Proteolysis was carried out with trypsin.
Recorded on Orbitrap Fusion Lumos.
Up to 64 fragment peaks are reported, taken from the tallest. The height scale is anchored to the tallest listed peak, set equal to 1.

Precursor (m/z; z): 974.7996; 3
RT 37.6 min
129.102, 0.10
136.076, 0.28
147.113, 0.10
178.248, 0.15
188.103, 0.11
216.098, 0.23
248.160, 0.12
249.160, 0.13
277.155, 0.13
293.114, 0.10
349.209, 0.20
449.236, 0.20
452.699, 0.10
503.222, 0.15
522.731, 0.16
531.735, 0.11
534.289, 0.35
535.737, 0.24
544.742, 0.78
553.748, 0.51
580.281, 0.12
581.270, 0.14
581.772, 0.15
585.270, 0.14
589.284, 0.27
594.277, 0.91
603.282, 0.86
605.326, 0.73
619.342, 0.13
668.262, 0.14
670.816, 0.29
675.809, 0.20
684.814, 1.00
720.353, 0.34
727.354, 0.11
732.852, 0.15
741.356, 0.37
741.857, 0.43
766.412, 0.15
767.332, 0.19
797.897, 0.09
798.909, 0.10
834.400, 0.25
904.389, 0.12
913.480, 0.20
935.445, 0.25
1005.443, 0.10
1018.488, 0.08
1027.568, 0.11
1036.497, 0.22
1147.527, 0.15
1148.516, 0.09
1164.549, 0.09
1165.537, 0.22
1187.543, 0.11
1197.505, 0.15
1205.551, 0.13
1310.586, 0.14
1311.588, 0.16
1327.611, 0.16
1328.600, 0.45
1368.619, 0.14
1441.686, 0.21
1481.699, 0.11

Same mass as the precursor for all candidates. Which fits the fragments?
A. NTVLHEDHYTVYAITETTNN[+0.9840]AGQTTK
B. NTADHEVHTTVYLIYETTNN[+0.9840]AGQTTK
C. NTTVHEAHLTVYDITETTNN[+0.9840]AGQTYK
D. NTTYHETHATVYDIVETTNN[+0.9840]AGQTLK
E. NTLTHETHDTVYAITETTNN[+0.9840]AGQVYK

Answer: B
Ion types: b and y; matched: 11 for A, 27 for B, 7 for C, 5 for D and 3 for E.

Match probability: 98%
Explained peaks: 147.11 (y1); 248.16 (y2); 349.21 (y3); 534.29 (y5); 605.33 (y6); 720.35 (y7); 834.40 (y8); 935.45 (y9); 1036.50 (y10); 1165.54 (y11); 1328.60 (y12); 1441.69 (y13); 216.10 (b2); 668.26 (b6); 767.33 (b7); 904.39 (b8); 452.70 (b8 2+); 1005.44 (b9); 503.22 (b9 2+); 553.75 (b10 2+); 1205.55 (b11); 603.28 (b11 2+); 1368.62 (b12); 684.81 (b12 2+); 1481.70 (b13); 741.36 (b13 2+); 797.90 (b14 2+); 129.10 (y1-H2O); 1018.49 (y10-H2O); 1147.53 (y11-H2O); 1148.52 (y11-NH3); 1310.59 (y12-H2O); 544.74 (b10-H2O 2+); 1187.54 (b11-H2O); 594.28 (b11-H2O 2+); 675.81 (b12-H2O 2+); 188.10 (a2); 249.16 (int. YL-CO); 277.16 (int. YL); 293.11 (int. YE); 136.08 (immonium Y); 741.86 (b13 2+ M+1); 1311.59 (y12-H2O M+1)